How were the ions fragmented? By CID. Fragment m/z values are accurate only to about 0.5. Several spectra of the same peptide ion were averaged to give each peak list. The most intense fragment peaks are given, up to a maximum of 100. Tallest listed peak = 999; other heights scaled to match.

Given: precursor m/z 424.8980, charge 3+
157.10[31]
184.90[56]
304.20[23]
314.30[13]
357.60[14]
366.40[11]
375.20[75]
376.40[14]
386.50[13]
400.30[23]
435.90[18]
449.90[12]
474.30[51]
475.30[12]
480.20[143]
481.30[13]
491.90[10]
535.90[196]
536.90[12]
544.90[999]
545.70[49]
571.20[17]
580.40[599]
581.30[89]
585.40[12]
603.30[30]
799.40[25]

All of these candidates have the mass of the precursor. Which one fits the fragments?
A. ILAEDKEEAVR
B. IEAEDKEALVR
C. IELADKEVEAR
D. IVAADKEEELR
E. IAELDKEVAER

E, sequence IAELDKEVAER.

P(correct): 99%
Marked peaks: 304.20 y(2) | 375.20 y(3) | 474.30 y(4) | 603.30 y(5) | 480.20 y(8) 2+ | 544.90 y(9) 2+ | 580.40 y(10) 2+ | 799.40 b(7) | 400.30 b(7) 2+ | 535.90 y(9)-H2O 2+ | 376.40 y(3) M+1 | 475.30 y(4) M+1